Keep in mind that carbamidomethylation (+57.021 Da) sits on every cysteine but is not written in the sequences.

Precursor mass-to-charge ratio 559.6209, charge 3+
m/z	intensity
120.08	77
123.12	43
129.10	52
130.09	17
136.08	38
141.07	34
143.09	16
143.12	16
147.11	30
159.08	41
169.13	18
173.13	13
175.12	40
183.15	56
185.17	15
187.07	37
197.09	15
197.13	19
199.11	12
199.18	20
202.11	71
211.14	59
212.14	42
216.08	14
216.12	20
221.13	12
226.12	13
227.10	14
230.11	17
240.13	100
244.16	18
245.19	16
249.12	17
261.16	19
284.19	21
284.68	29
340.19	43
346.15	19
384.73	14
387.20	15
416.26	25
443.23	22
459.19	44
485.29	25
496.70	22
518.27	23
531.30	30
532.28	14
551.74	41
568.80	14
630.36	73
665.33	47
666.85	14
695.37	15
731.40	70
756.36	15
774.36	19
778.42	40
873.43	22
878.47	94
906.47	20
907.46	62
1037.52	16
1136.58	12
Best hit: GETGPVVMHFTLFNK (almost certain, 99%)
Mods: none | Calculated mass: 1675.8392 Da | Mass error: +1.0 ppm | Share of listed intensity explained: 19% | Cleavages seen: 8 of 14 | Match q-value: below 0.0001 | Protein: Cytosolic phospholipase A2 gamma (Pla2g4c, Q64GA5) | Order not fixed by the main ion series: G1-E2, P5-V6, H9-F13
Annotated peaks: 120.08: immonium F, 129.10: y1-H2O, 130.09: y1-NH3, 147.11: y1, 159.08: a2, 187.07: b2, 261.16: y2, 568.80: y9^2+, 666.85: y11^2+, 695.37: y12^2+, 906.47: y7, 1037.52: y8, 1136.58: y9

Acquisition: The sample comes from Mus musculus. Sample conditions: strain: C57BL/6; material: jejunum enterocytes. The proteins were cleaved with trypsin. Which fragmentation method? HCD.